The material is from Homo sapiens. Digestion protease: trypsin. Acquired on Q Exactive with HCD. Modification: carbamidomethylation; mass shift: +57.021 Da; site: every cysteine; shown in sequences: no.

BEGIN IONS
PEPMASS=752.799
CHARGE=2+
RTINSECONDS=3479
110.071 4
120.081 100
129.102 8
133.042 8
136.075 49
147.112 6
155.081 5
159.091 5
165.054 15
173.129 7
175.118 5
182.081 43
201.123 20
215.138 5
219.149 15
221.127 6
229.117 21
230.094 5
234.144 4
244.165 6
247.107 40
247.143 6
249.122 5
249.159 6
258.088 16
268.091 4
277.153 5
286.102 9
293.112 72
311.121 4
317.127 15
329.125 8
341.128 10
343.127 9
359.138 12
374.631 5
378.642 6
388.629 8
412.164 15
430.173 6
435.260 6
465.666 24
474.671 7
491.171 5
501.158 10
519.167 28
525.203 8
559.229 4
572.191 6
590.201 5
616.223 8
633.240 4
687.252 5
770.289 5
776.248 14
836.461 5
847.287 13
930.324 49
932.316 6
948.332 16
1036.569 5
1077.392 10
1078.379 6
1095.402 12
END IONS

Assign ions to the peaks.
120.081 imm F | 293.112 y2-H2O | 136.075 imm Y | 930.324 b8-H2O | 182.081 y1 | 519.167 b4 | 229.117 int(VE) | 201.123 int(VE-CO) | 258.088 b2 | 948.332 b8 | 219.149 int(FV-CO) | 776.248 b6 | 847.287 b7 | 359.138 b3 | 1095.402 b9 | 501.158 b4-H2O | 341.128 b3-H2O | 1077.392 b9-H2O | 133.042 a1 | 329.125 int(PCA) | 616.223 b5 | 430.173 int(PCAT) | 247.143 int(FV) | 221.127 int(TF-CO) | 249.122 int(TF) | 687.252 int(PTCPCA) | 230.094 a2 | 491.171 a4 | 311.121 y2

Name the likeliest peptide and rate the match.
CPTCPCATFVEY
Reliability: 0.99

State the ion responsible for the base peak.
The ion observed at m/z 120.081 is imm F. It represents the immonium ion of phenylalanine.

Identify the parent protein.
Mucin-5B (MUC5B, Q9HC84), residues 294 to 305.